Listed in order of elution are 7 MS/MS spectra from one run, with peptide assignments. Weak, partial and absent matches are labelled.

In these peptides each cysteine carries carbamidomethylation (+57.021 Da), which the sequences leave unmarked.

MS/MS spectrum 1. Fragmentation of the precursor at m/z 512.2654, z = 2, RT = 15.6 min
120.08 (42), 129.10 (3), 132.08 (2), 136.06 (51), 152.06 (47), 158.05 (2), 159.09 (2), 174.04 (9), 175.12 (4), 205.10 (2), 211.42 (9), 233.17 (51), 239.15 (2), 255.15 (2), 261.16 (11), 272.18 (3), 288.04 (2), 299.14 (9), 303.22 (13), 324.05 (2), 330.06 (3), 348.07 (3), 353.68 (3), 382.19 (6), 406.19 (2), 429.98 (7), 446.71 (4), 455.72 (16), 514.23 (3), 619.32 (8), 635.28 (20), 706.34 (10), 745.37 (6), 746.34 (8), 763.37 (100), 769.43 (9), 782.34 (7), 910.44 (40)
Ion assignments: nothing assigned
Match: not identified

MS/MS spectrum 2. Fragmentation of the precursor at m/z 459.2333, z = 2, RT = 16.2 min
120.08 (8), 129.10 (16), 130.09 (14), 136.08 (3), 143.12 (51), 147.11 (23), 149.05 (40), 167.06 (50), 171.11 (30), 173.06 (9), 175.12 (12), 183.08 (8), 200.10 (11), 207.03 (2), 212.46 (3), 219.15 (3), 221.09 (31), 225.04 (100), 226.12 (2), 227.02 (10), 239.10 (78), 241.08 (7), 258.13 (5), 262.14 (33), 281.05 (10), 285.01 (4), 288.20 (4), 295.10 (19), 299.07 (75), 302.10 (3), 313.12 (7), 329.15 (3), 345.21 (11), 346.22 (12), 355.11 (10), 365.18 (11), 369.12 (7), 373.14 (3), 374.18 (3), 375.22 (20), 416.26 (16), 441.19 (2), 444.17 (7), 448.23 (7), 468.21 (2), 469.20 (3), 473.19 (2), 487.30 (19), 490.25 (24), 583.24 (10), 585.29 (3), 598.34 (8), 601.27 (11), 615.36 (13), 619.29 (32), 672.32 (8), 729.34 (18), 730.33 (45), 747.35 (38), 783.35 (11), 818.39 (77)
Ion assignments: 147.11 y1 +K, 262.14 y2 +D, 375.22 y3 +L, 490.25 y4 +D, 619.29 y5 +E, 747.35 y6 +Q, 374.18 y6^2+, 818.39 y7 +A, 171.11 b2 +VA, 129.10 y1-H2O, 130.09 y1-NH3, 729.34 y6-H2O, 730.33 y6-NH3, 365.18 y6-H2O^2+, 143.12 a2, 373.14 internal-QED, 444.17 internal-AQED, 473.19 internal-EDLD
Match: VAQEDLDK
Confidence in the match: 99%

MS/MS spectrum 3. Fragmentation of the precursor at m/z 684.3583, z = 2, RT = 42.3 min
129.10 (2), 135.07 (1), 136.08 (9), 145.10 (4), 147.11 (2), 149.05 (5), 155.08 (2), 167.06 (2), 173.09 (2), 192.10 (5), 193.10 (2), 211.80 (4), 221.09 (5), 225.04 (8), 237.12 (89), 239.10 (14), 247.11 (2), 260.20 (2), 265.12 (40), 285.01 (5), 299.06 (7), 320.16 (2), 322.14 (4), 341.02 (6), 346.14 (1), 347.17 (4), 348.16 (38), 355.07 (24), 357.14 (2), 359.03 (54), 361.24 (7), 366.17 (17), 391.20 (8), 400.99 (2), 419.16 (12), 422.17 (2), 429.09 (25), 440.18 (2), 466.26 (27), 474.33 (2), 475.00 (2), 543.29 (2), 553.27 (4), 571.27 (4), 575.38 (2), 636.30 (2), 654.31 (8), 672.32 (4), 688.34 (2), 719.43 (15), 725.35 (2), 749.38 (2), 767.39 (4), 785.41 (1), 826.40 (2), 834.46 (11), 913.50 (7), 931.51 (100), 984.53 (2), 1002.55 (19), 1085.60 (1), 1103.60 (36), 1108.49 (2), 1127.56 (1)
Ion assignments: 147.11 y1 +K, 260.20 y2 +L, 361.24 y3 +T, 474.33 y4 +L, 575.38 y5 +T, 719.43 y7 +GS, 834.46 y8 +D, 931.51 y9 +P, 466.26 y9^2+, 1002.55 y10 +A, 1103.60 y11 +T, 265.12 b2 +TY, 366.17 b3 +T, 129.10 y1-H2O, 913.50 y9-H2O, 247.11 b2-H2O, 348.16 b3-H2O, 237.12 a2, 145.10 internal-TA-CO, 155.08 internal-TA-H2O, 173.09 internal-TA, 357.14 internal-PDGS, 571.27 internal-PDGSTL, 136.08 Imm-Y
Match: TYTAPDGSTLTLK
Confidence in the match: 99%

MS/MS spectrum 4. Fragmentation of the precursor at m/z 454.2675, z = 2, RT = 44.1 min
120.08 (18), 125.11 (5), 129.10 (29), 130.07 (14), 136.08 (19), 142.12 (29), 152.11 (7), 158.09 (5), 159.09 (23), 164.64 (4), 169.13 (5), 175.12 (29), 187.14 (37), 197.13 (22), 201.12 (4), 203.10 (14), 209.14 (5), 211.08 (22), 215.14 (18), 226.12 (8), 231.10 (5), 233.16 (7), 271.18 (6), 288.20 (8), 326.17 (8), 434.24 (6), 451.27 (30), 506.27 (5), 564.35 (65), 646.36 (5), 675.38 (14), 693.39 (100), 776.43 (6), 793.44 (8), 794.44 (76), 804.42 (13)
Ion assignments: 175.12 y1 +R, 288.20 y2 +L, 451.27 y3 +Y, 564.35 y4 +L, 693.39 y5 +E, 794.44 y6 +T, 215.14 b2 +LT, 158.09 y1-NH3, 271.18 y2-NH3, 434.24 y3-NH3, 675.38 y5-H2O, 776.43 y6-H2O, 197.13 b2-H2O, 326.17 b3-H2O, 187.14 a2, 203.10 internal-TE-CO, 231.10 internal-TE, 136.08 Imm-Y
Match: LTELYLR
Confidence in the match: 99%

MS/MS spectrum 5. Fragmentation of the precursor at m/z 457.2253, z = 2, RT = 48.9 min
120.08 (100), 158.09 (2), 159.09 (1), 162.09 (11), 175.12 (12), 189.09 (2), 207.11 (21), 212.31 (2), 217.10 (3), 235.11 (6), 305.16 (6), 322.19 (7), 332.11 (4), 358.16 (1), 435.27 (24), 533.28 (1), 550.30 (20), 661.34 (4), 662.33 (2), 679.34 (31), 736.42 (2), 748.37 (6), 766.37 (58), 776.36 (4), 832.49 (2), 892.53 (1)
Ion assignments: 175.12 y1 +R, 322.19 y2 +F, 435.27 y3 +L, 550.30 y4 +D, 679.34 y5 +E, 766.37 y6 +S, 235.11 b2 +FS, 158.09 y1-NH3, 305.16 y2-NH3, 533.28 y4-NH3, 661.34 y5-H2O, 748.37 y6-H2O, 217.10 b2-H2O, 207.11 a2, 332.11 internal-SED, 358.16 internal-EDL, 120.08 Imm-F
Match: FSEDLFR
Confidence in the match: 99%

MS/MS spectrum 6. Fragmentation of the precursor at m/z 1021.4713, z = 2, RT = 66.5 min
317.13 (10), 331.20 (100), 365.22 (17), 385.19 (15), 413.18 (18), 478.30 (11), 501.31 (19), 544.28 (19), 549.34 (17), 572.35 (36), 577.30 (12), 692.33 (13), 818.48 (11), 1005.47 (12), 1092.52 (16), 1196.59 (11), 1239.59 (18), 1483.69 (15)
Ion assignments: 331.20 y3 +PSK, 501.31 y5 +GL, 572.35 y6 +A, 818.48 y8 +FV, 1483.69 y14, 317.13 b3 +QMG, 413.18 b4-NH3
Match: QMGLEDGDACFFVAGLPSK
Confidence in the match: 90%

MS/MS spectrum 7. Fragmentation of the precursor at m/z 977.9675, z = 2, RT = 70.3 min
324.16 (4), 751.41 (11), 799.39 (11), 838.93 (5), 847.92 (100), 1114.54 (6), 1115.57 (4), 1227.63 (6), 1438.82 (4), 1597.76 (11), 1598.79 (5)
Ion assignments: 751.41 y6, 1114.54 y9 +FTD, 1227.63 y10 +L, 1597.76 y14, 799.39 y14^2+, 847.92 y15^2+ +P
Match: EMPPEGSLFTDTLNFTR
Confidence in the match: 90%

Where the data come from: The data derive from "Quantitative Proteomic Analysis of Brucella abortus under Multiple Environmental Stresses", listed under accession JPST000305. Origin (species): Brucella abortus. Conditions of this sample: strain: 104-M; material: cells. Protease: trypsin. Run on Q Exactive.